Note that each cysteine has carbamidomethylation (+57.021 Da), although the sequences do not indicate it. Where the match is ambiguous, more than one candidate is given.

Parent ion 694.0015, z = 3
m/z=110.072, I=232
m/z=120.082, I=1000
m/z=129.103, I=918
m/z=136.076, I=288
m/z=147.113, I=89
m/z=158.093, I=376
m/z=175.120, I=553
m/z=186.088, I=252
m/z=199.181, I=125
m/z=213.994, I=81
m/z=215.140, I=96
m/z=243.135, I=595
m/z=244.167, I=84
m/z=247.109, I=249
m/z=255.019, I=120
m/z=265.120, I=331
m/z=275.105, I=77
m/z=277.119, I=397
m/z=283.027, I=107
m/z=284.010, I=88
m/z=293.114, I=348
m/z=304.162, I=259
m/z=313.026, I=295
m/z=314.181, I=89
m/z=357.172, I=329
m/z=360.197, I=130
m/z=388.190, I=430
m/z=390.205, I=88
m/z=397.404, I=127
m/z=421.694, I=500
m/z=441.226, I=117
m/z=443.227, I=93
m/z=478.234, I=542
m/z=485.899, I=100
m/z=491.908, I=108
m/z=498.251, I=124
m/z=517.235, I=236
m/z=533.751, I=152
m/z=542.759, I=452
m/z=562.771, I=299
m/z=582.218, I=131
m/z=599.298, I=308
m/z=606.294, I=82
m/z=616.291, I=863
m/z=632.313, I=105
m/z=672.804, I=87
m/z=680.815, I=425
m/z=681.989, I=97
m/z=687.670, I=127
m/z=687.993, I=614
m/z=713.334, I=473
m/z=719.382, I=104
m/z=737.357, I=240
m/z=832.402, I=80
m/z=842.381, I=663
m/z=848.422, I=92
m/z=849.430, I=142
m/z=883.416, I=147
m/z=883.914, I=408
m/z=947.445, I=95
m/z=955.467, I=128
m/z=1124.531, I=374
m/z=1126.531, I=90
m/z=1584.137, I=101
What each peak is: 175.120 y1+ +R; 304.162 y2+ +E; 441.226 y3+ +H; 599.298 y5+ +GT; 713.334 y6+ +N; 357.172 y6++; 842.381 y7+ +E; 421.694 y7++; 955.467 y8+ +I; 478.234 y8++; 542.759 y9++ +E; 616.291 y10++ +F; 680.815 y11++ +E; 737.357 y12++ +L; 883.416 y14++ +EY; 947.445 y15++ +K; 158.093 b2++ +WK; 849.430 b6+; 533.751 y9-H2O++; 832.402 b6-NH3+; 687.993 parent-H2O+++; 215.140 LE-CO internal; 243.135 LE internal; 265.120 EY-CO internal; 275.105 EY-H2O internal; 277.119 EF internal; 293.114 EY internal; 390.205 LEF internal; 110.072 immonium H; 120.082 immonium F; 136.076 immonium Y
Putative peptide: WKEYLEFEIENGTHER
Conf.: very strong
Molecular formula: C94H134N24O30; Calculated monoisotopic mass: 2078.9698 Da; Matched intensity: 65%

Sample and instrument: The sample comes from Homo sapiens. The fragmentation method was HCD.